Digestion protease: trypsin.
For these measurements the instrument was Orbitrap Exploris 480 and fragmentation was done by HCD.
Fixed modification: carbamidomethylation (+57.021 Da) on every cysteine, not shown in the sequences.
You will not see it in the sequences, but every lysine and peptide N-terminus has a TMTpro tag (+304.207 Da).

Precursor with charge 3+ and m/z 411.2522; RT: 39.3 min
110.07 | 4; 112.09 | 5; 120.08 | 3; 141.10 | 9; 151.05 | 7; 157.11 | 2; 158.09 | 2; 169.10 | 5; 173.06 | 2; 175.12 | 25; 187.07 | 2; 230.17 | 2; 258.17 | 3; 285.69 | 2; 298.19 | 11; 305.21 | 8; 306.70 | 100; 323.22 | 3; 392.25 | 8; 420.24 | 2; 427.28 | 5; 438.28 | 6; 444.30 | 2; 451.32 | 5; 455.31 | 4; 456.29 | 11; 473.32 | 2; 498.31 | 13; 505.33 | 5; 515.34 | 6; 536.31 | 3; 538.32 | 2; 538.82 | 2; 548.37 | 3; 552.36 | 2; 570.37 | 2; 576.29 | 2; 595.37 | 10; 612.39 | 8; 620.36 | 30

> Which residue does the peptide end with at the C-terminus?
Arginine [R].

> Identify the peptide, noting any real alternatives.
1. SIDPALRR: secure

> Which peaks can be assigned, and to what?
imm R-NH3 (112.09) | int PA-CO (141.10) | y1-H2O (157.11) | y1-NH3 (158.09) | int PA (169.10) | y1 (175.12) | y4²⁺ (258.17) | y5-NH3²⁺ (298.19) | tag ion (305.21) | y5²⁺ (306.70) | b1 (392.25) | y3-NH3 (427.28) | int PALR (438.28) | y3 (444.30) | y4-NH3 (498.31) | b2 (505.33) | y4 (515.34) | y5-NH3 (595.37) | y5 (612.39) | b3 (620.36)

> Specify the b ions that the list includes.
b1, b2 and b3.

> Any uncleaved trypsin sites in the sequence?
Yes, 1; the enzyme did not cut after R7.